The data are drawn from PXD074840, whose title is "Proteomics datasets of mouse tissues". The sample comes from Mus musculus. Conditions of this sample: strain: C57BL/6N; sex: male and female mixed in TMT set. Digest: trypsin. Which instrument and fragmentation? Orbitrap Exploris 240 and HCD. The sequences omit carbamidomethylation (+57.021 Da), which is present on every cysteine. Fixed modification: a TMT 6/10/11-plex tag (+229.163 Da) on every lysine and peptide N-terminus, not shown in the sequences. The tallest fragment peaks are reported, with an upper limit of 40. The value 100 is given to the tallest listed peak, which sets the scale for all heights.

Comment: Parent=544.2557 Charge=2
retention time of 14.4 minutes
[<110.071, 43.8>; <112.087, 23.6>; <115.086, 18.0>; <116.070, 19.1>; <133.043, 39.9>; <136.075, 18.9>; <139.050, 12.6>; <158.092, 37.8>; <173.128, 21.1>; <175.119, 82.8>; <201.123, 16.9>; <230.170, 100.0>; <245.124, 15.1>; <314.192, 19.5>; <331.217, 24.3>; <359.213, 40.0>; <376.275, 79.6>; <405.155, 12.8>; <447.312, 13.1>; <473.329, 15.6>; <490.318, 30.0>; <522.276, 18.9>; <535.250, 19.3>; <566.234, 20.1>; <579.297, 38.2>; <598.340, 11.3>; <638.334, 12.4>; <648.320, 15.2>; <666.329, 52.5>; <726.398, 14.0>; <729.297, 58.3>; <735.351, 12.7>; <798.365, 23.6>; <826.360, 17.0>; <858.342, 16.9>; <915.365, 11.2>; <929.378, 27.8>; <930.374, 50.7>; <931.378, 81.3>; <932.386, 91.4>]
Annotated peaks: y1 175.119 | y5 566.234 | y6 729.297 | b1 359.213 | b2 522.276 | b3 579.297 | b4 666.329 | b5 826.360 | y1-NH3 158.092 | y2-NH3 245.124 | y3-NH3 405.155 | b4-H2O 648.320 | a1 331.217 | a4 638.334 | a5 798.365 | precursor-H2O²⁺ 535.250 | imm(R-NH3) 112.087 | imm(C(cam)) 133.043 | imm(Y) 136.075 | intact tag 230.170
Proposed peptide: EYGSCSR (very strong)
Formula: C41[13C]4H71N12[15N]O16S
Mass error: +0.1 ppm
Source protein: Plectin (Plec, Q9QXS1)
Neutral mass: 1086.497 Da
Order not fixed by the main ion series: none